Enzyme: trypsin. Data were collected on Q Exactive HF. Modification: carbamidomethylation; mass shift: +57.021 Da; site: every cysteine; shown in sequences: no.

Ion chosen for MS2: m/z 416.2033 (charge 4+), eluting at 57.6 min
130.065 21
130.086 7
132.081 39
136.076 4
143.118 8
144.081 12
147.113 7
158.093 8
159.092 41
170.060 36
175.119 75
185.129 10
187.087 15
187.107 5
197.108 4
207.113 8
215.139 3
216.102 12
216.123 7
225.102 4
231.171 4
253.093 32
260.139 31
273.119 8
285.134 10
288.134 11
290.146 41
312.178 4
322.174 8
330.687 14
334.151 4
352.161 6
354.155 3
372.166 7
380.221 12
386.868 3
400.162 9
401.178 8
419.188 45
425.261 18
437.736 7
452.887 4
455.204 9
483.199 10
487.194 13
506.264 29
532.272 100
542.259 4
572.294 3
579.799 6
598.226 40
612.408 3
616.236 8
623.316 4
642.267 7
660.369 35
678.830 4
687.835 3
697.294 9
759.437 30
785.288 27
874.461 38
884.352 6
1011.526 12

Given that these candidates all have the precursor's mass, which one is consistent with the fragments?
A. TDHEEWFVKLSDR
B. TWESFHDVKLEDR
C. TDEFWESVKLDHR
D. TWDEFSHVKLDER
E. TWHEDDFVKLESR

Answer: B
b and y ions with a match: 2 for A, 17 for B, 2 for C, 9 for D and 3 for E.

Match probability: 99%
Marked peaks: y1-17 = 158.093; Imm-W = 159.092; y1 = 175.119; HD internal = 253.093; a2 = 260.139; y2-17 = 273.119; FH internal = 285.134; b2 = 288.134; y2 = 290.146; y5-17^2 = 322.174; y5^2 = 330.687; HDV internal = 352.161; SFH-18 internal = 354.155; SFH internal = 372.166; y6^2 = 380.221; y9^3 = 386.868; FHD internal = 400.162; y3-18 = 401.178; y3 = 419.188; y7^2 = 437.736; SFHD internal = 487.194; y8^2 = 506.264; y4 = 532.272; y9^2 = 579.799; y10^2 = 623.316; y5 = 660.369; y11-18^2 = 678.830; y11^2 = 687.835; y6 = 759.437; y7 = 874.461; y8 = 1011.526